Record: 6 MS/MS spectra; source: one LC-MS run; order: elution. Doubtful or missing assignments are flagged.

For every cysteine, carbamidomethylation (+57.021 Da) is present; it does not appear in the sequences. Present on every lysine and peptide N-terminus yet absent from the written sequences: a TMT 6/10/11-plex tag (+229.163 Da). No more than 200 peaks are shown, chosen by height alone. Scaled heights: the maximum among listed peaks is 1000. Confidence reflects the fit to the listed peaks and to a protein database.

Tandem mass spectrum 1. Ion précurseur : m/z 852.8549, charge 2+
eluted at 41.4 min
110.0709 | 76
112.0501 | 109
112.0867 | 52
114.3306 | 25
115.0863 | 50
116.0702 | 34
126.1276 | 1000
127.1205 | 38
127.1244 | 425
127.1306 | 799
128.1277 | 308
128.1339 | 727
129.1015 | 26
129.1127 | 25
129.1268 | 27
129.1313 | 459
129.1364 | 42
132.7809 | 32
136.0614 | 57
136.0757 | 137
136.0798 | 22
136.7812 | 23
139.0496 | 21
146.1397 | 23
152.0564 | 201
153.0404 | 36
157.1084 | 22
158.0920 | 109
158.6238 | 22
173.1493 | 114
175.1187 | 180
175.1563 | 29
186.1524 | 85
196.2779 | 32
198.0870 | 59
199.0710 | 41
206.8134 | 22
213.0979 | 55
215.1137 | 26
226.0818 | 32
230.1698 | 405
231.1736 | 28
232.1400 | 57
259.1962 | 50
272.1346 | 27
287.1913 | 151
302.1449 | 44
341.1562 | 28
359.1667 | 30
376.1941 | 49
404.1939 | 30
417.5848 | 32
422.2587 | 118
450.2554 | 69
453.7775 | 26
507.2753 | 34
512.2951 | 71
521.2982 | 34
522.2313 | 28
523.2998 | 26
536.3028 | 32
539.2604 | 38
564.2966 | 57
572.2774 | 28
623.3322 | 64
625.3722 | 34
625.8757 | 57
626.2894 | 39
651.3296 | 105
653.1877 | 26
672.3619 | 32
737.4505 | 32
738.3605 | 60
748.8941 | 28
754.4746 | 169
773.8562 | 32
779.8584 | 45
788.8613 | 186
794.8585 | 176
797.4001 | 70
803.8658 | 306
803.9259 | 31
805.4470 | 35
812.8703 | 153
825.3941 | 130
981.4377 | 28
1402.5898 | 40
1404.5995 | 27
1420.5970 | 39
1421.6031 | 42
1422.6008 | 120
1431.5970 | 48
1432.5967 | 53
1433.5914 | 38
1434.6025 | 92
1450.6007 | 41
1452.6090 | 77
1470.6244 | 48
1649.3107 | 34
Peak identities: y1 (175.1187), y2 (232.1400), y4 (376.1941), y5 (539.2604), y6 (626.2894), b1 (287.1913), b2 (450.2554), b3 (507.2753), b4 (564.2966), b5 (651.3296), b6 (738.3605), b7 (825.3941), y1-H2O (157.1084), y1-NH3 (158.0920), y2-NH3 (215.1137), y3-NH3 (302.1449), y4-NH3 (359.1667), y5-NH3 (522.2313), b9-H3PO4 (981.4377), a1 (259.1962), a2 (422.2587), a4 (536.3028), a5 (623.3322), a7 (797.4001), prec-H3PO4 2+ (803.8658), R-NH3 immonium (112.0867), R immonium (129.1127), Y immonium (136.0757), intact tag (230.1698), reporter (126.1276), reporter (127.1205), reporter (127.1244), reporter (127.1306), reporter (128.1277), reporter (128.1339), reporter (129.1268), reporter (129.1313), reporter (129.1364), intact tag 13C (231.1736)
Candidate: GYGGSSSSS[Phospho]SYGSGR
Posterior probability: 55%
Other possibilities: GYGGSSSS[Phospho]SSYGSGR, probability 35%; GYGGSSS[Phospho]SSSYGSGR, probability 5%
Same sequence; the site is what is uncertain.

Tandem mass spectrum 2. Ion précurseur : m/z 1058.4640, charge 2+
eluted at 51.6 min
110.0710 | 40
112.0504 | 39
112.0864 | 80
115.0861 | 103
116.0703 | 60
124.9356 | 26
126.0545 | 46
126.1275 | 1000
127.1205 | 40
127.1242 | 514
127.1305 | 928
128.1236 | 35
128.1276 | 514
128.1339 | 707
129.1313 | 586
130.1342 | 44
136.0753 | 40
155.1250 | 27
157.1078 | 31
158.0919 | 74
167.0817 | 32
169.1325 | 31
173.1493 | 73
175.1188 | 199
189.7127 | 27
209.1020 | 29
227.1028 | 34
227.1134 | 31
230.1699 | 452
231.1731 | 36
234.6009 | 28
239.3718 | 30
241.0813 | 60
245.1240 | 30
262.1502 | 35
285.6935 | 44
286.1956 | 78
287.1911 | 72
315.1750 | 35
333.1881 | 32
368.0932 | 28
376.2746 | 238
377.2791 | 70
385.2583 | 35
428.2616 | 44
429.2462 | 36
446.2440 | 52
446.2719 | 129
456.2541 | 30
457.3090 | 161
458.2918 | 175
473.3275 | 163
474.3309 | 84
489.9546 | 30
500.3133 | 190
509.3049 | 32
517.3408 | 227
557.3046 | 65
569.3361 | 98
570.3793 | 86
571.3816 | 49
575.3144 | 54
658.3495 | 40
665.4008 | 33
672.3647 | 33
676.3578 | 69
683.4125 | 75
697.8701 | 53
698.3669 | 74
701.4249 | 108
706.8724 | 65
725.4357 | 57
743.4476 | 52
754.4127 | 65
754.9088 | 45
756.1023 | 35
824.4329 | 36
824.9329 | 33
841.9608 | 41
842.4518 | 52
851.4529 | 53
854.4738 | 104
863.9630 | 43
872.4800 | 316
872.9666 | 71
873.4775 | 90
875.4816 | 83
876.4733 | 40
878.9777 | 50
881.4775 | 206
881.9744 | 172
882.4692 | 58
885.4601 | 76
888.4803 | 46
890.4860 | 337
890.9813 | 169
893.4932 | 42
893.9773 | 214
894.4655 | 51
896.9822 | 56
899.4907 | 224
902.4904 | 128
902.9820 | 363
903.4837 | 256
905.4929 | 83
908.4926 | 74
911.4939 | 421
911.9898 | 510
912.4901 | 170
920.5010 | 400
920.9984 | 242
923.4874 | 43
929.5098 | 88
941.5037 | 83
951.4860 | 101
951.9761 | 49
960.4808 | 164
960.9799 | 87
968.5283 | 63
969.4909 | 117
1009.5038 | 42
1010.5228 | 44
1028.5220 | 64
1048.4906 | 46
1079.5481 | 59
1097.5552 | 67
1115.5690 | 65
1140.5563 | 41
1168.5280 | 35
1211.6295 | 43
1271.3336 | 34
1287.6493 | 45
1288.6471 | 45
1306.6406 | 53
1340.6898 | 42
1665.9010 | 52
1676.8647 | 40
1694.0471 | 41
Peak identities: y1 (175.1188), y2 (262.1502), y3 (333.1881), y4 (446.2719), y5 (575.3144), y6 (676.3578), y8 (872.4800), b1 (287.1911), b3 (500.3133), b5 (743.4476), y1-H2O (157.1078), y1-NH3 (158.0919), y2-NH3 (245.1240), y3-H2O (315.1750), y4-H2O (428.2616), y4-NH3 (429.2462), y5-H2O (557.3046), y6-H2O (658.3495), y8-H2O (854.4738), y9-H3PO4 (941.5037), b4-H2O (569.3361), b5-H2O (725.4357), R-NH3 immonium (112.0864), intact tag (230.1699), reporter (126.1275), reporter (127.1205), reporter (127.1242), reporter (127.1305), reporter (128.1236), reporter (128.1276), reporter (128.1339), reporter (129.1313), reporter (130.1342), intact tag 13C (231.1731), y8 13C (873.4775)
Candidate: GGRSRS[Phospho]S[Phospho]S[Phospho]PVTELASR
Posterior probability: 60%
Other possibilities: GGRS[Phospho]RSS[Phospho]S[Phospho]PVTELASR, probability 20%; GGRS[Phospho]RS[Phospho]SS[Phospho]PVTELASR, probability 10%
Same sequence; the site is what is uncertain.
Source protein: Serine/arginine repetitive matrix protein 2 (SRRM2, Q9UQ35) | Protein's organism: Homo sapiens

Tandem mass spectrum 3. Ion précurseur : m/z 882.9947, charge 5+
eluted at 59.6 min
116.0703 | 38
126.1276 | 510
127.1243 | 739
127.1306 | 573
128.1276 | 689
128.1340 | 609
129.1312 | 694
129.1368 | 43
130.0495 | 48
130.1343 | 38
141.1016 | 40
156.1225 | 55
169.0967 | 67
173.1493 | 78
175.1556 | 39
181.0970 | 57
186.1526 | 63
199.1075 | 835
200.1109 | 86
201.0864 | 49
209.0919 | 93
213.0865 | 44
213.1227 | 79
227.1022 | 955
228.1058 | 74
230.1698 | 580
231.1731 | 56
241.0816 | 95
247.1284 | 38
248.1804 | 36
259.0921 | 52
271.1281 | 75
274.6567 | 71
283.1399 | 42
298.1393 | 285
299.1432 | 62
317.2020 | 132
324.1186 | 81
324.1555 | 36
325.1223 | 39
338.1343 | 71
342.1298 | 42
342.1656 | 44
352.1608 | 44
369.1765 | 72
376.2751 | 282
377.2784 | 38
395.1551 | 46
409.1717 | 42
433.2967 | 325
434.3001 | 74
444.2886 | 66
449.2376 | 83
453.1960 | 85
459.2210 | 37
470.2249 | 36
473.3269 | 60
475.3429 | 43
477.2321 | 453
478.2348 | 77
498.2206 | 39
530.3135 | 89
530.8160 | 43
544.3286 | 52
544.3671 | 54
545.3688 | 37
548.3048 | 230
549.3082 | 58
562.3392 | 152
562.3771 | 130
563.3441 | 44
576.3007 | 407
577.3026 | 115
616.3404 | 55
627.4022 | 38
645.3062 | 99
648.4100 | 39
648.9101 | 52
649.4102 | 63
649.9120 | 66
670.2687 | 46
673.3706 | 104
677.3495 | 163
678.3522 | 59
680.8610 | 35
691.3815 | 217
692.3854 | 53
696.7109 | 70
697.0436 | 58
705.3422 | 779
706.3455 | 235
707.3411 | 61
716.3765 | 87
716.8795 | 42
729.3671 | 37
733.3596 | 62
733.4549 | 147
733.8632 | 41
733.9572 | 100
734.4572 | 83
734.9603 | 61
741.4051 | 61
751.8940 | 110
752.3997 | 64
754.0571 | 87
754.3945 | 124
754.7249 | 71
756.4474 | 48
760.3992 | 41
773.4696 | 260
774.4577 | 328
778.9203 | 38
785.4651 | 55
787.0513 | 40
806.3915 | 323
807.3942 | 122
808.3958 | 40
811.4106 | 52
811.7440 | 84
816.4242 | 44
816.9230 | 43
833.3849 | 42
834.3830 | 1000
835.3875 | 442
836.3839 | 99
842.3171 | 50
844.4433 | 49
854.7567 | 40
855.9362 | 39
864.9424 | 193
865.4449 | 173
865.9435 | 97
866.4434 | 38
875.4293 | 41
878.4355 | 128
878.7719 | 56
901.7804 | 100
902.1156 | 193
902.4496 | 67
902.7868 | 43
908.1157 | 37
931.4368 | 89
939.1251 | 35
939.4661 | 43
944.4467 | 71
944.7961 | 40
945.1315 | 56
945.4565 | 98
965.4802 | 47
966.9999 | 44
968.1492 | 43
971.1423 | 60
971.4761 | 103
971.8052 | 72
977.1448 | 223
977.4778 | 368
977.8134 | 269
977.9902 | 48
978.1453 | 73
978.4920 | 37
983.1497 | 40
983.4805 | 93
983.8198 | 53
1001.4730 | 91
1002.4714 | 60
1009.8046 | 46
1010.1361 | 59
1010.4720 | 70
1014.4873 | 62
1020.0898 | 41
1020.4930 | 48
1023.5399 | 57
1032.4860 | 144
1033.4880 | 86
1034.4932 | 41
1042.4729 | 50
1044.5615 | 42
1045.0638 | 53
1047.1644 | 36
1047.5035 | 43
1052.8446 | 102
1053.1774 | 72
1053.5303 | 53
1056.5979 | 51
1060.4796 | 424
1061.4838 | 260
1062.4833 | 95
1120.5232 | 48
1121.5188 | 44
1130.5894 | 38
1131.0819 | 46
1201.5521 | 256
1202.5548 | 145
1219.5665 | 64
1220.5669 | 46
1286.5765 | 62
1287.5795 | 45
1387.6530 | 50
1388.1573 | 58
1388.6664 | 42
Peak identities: y1 (376.2751), y2 (433.2967), y3 (562.3392), y4 (691.3815), b1 (317.2020), b2 (477.2321), b3 (576.3007), b4 (705.3422), b5 (834.3830), b6 (931.4368), b7 (1060.4796), b9 (1286.5765), y3-H2O (544.3286), y4-H2O (673.3706), y6-H3PO4 (875.4293), y16-NH3 2+ (1219.5665), b2-H2O (459.2210), b7-H2O (1042.4729), a2 (449.2376), a3 (548.3048), a4 (677.3495), a5 (806.3915), a7 (1032.4860), internal-PEA (298.1393), internal-PEP (324.1555), internal-PEAA (369.1765), internal-EPEP (453.1960), internal-PEAAE (498.2206), internal-GDK (530.3135), intact tag (230.1698), reporter (126.1276), reporter (127.1243), reporter (127.1306), reporter (128.1276), reporter (128.1340), reporter (129.1312), reporter (129.1368), reporter (130.1343), intact tag 13C (231.1731), internal-PEA 13C (299.1432), y1 13C (377.2784), y2 13C (434.3001), b2 13C (478.2348), a3 13C (549.3082), y3 13C (563.3441), b3 13C (577.3026), a4 13C (678.3522), y4 13C (692.3854), b4 13C (706.3455), a5 13C (807.3942), a5 13C2 (808.3958), b5 13C (835.3875), b5 13C2 (836.3839), a7 13C (1033.4880), a7 13C2 (1034.4932), b7 13C (1061.4838), b7 13C2 (1062.4833), b9 13C (1287.5795)
Candidate: SCVEEPEPEPEAAEGDGDKKGNAEGS[Phospho]S[Phospho]DEEGK as its M+1 isotope
Posterior probability: 65%
Other possibilities: SCVEEPEPEPEAAEGDGDKKGN[Deamidated]AEGS[Phospho]S[Phospho]DEEGK, probability 25%
The 1 Da shift has two readings: isotope or deamidation.
Source protein: Hepatoma-derived growth factor (HDGF, P51858) | Protein's organism: Homo sapiens

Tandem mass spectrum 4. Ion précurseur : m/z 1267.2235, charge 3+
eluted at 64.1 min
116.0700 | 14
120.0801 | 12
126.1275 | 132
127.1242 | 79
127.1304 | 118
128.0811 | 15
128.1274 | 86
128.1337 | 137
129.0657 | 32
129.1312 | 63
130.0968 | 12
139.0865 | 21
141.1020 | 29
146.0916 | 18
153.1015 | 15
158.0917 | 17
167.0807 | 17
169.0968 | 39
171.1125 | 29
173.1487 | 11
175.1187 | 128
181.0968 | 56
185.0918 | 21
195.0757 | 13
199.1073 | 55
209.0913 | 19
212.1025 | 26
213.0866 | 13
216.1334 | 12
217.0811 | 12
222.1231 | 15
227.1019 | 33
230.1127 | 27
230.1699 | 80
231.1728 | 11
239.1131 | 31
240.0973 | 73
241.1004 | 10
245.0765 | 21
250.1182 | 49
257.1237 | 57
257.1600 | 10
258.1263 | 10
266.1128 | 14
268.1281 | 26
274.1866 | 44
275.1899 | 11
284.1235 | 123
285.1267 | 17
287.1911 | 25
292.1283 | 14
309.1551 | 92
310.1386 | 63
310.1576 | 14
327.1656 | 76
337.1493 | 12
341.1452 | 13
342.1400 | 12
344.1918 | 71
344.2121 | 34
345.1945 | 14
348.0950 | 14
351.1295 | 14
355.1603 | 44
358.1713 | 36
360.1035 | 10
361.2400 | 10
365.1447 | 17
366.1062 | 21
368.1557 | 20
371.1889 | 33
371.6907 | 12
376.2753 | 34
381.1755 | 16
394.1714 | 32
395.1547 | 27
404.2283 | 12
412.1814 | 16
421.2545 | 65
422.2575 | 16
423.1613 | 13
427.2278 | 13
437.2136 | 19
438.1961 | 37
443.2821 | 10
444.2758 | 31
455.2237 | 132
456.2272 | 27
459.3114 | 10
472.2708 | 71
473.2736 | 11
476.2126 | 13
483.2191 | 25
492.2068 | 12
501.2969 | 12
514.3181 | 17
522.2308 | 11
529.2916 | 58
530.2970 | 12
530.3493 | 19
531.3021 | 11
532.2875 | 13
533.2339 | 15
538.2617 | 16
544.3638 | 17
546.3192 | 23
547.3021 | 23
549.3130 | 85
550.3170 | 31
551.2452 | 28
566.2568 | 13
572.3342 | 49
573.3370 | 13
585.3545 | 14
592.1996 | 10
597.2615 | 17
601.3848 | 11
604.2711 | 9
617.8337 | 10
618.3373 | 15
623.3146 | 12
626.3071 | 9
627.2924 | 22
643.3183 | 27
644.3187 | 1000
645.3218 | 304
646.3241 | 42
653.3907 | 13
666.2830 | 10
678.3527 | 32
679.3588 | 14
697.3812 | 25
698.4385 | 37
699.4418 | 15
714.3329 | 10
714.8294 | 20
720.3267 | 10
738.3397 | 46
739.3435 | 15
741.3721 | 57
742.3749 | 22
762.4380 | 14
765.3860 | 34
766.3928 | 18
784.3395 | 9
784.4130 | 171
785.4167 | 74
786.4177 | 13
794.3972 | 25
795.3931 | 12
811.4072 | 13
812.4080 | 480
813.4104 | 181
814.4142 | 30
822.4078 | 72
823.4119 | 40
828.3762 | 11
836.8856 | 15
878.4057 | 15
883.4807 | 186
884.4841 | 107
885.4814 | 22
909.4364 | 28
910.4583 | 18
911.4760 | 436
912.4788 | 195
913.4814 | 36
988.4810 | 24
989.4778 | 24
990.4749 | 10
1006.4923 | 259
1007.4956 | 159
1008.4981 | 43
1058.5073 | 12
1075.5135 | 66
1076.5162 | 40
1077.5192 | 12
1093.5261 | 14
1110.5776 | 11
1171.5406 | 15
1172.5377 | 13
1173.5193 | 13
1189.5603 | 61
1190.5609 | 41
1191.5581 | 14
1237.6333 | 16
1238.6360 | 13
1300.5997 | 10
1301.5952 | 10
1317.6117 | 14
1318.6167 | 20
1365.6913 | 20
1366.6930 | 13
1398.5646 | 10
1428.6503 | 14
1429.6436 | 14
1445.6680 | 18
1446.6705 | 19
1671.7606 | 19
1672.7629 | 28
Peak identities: y1 (175.1187), y2 (274.1866), b1 (287.1911), b2 (344.2121), b3 (472.2708), b4 (529.2916), b5 (644.3187), b6 (741.3721), b7 (812.4080), b8 (911.4760), y1-NH3 (158.0917), y2-NH3 (257.1600), b5-H2O (626.3071), b5-NH3 (627.2924), b7-H2O (794.3972), a3 (444.2758), a4 (501.2969), a7 (784.4130), a8 (883.4807), internal-PA-CO (141.1020), internal-PS-H2O (167.0807), internal-PA (169.0968), internal-AV (171.1125), internal-TP-H2O (181.0968), internal-PS (185.0918), internal-TP (199.1073), internal-PE-H2O (209.0913), internal-DP (213.0866), internal-PE (227.1019), internal-QQ (257.1237), internal-DPA (284.1235), internal-GDPA (341.1452), internal-EQL (371.1889), internal-PADP (381.1755), internal-QPAD (412.1814), intact tag (230.1699), reporter (126.1275), reporter (127.1242), reporter (127.1304), reporter (128.1274), reporter (128.1337), reporter (129.1312), intact tag 13C (231.1728), internal-QQ 13C (258.1263), y2 13C (275.1899), internal-DPA 13C (285.1267), b3 13C (473.2736), b4 13C (530.2970), b5 13C (645.3218), b5 13C2 (646.3241), b6 13C (742.3749), a7 13C (785.4167), a7 13C2 (786.4177), b7 13C (813.4104), b7 13C2 (814.4142), a8 13C (884.4841), a8 13C2 (885.4814), b8 13C (912.4788), b8 13C2 (913.4814)
Candidate: GGQGDPAVPAQQPADPSTPERQSS[Phospho]PS[Phospho]GS[Phospho]EQLVR
Posterior probability: 15%
Other possibilities: GGQGDPAVPAQQPADPSTPERQS[Phospho]S[Phospho]PSGS[Phospho]EQLVR, probability 10%; GGQGDPAVPAQQPADPST[Phospho]PERQSS[Phospho]PSGS[Phospho]EQLVR, probability 10%; GGQGDPAVPAQQPADPSTPERQS[Phospho]S[Phospho]PS[Phospho]GSEQLVR, probability 10%
Same sequence; the site is what is uncertain.

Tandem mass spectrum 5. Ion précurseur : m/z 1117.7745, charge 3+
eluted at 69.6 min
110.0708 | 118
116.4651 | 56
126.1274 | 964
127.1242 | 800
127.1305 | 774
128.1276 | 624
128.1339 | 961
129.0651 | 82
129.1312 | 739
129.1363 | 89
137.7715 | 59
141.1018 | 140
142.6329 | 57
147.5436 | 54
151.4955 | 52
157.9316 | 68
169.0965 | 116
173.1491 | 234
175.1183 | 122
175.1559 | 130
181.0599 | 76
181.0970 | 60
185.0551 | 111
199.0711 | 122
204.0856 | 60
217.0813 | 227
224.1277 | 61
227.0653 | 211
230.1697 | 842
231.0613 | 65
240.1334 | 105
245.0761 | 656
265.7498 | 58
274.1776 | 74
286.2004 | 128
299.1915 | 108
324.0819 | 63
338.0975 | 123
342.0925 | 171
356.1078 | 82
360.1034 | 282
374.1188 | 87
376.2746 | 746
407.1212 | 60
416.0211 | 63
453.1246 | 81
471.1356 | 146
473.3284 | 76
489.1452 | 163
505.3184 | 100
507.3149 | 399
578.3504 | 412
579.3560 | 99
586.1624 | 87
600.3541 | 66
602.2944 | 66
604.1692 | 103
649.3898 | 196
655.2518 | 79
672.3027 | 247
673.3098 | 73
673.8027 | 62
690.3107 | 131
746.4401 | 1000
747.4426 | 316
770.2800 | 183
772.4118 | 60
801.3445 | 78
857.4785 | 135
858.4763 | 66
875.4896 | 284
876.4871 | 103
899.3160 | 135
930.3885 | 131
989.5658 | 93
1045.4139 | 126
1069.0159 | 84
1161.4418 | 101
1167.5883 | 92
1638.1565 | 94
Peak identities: y1 (376.2746), y2 (507.3149), y3 (578.3504), y4 (649.3898), y5 (746.4401), y6 (875.4896), b3 (655.2518), b4 (770.2800), b5 (899.3160), y6-H2O (857.4785), b4-H3PO4 (672.3027), b5-H3PO4 (801.3445), b6-H3PO4 (930.3885), b7-H3PO4 (1045.4139), internal-PAA (240.1334), internal-EDD-H2O (342.0925), internal-EED-H2O (356.1078), internal-EDD (360.1034), internal-EED (374.1188), internal-DEED (489.1452), intact tag (230.1697), reporter (126.1274), reporter (127.1242), reporter (127.1305), reporter (128.1276), reporter (128.1339), reporter (129.1312), reporter (129.1363), y3 13C (579.3560), b4-H3PO4 13C (673.3098), y5 13C (747.4426), y6-H2O 13C (858.4763), y6 13C (876.4871)
Candidate: S[Phospho]EEDEEDDEDEDEDEDEIEPAAMK
Posterior probability: 90%
Other possibilities: -
Calculated monoisotopic mass: 3350.2958 Da | Source protein: Nucleolin (NCL, P19338) | Protein's organism: Homo sapiens | Order not shown by the fragments: S1-E3, E6-I18

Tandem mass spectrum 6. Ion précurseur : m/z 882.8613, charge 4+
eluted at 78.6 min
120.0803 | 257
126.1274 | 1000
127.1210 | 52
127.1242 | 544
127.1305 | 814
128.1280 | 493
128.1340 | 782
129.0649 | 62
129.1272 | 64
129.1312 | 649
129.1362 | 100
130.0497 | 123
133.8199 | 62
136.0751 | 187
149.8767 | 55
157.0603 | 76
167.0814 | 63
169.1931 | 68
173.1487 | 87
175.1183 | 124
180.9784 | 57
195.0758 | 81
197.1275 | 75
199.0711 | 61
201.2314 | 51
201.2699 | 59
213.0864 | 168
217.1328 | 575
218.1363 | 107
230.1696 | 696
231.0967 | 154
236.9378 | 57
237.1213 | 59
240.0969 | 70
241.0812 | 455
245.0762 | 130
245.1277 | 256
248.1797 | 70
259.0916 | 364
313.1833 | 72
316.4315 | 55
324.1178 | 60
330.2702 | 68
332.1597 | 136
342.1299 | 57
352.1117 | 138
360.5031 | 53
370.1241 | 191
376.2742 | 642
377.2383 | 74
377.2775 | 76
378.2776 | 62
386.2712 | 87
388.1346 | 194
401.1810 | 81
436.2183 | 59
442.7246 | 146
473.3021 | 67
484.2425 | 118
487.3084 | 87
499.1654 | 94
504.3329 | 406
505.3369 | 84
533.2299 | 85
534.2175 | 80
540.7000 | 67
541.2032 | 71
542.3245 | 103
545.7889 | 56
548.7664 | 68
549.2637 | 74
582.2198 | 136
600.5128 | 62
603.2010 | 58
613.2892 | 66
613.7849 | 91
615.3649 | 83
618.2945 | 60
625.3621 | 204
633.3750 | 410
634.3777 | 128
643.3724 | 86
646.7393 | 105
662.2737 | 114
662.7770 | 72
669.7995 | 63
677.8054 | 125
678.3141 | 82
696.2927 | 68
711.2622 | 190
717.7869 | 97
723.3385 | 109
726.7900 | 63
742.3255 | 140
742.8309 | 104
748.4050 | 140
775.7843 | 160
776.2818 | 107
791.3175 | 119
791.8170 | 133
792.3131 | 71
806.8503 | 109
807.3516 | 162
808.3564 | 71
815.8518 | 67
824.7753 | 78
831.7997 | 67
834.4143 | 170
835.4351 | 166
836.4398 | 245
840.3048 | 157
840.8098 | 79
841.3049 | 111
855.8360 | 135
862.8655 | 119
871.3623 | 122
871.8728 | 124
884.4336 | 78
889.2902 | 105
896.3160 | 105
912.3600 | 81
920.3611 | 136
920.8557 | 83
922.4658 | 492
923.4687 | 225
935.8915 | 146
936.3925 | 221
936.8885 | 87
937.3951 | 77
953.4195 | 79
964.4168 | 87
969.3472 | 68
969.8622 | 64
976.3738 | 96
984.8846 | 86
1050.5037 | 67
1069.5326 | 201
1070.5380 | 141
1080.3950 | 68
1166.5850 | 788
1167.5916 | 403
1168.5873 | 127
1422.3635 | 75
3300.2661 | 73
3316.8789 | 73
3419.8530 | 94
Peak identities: y1 (376.2742), y2 (504.3329), y3 (633.3750), y4 (748.4050), y5 (835.4351), y6 (922.4658), y7 (1069.5326), y8 (1166.5850), b1 (386.2712), b2 (473.3021), b7 (1080.3950), b7 2+ (540.7000), b11 2+ (824.7753), b12 2+ (889.2902), y2-NH3 (487.3084), y3-H2O (615.3649), b3-H3PO4 (542.3245), b4-H3PO4 (643.3724), b4-H2O (723.3385), b8-H3PO4 2+ (582.2198), b9-H3PO4 2+ (646.7393), b10-H3PO4 2+ (711.2622), b11-H3PO4 2+ (775.7843), b12-H3PO4 2+ (840.3048), b14-H3PO4 2+ (969.3472), internal-PFS (332.1597), internal-EEE-H2O (370.1241), internal-EEE (388.1346), internal-PFSSD (534.2175), F immonium (120.0803), intact tag (230.1696), reporter (126.1274), reporter (127.1210), reporter (127.1242), reporter (127.1305), reporter (128.1280), reporter (128.1340), reporter (129.1272), reporter (129.1312), reporter (129.1362), y1 13C (377.2775), y2 13C (505.3369), b7 2+ 13C (541.2032), y3 13C (634.3777), b11-H3PO4 2+ 13C (776.2818), b12-H3PO4 2+ 13C (840.8098), b12-H3PO4 2+ 13C2 (841.3049), y6 13C (923.4687), y7 13C (1070.5380), y8 13C (1167.5916), y8 13C2 (1168.5873)
Candidate: RSS[Phospho]TS[Phospho]GDT[Phospho]EEEEEEEVVPFSSDEQK
Posterior probability: 60%
Other possibilities: RSST[Phospho]S[Phospho]GDT[Phospho]EEEEEEEVVPFSSDEQK, probability 20%; RS[Phospho]STS[Phospho]GDT[Phospho]EEEEEEEVVPFSSDEQK, probability 10%; RSS[Phospho]T[Phospho]SGDT[Phospho]EEEEEEEVVPFSSDEQK, probability 5%
Same sequence; the site is what is uncertain.
Source protein: Zinc finger protein 185 (ZNF185, O15231) | Protein's organism: Homo sapiens

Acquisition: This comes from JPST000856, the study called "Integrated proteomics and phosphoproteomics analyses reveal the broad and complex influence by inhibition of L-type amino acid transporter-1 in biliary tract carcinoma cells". The sample under study is from Homo sapiens. Sample details: strain: HuCCT1; material: biliary tract cancer cells; extract: IMAC phosphopeptide enrichment. Digested with trypsin. Recorded on Q Exactive.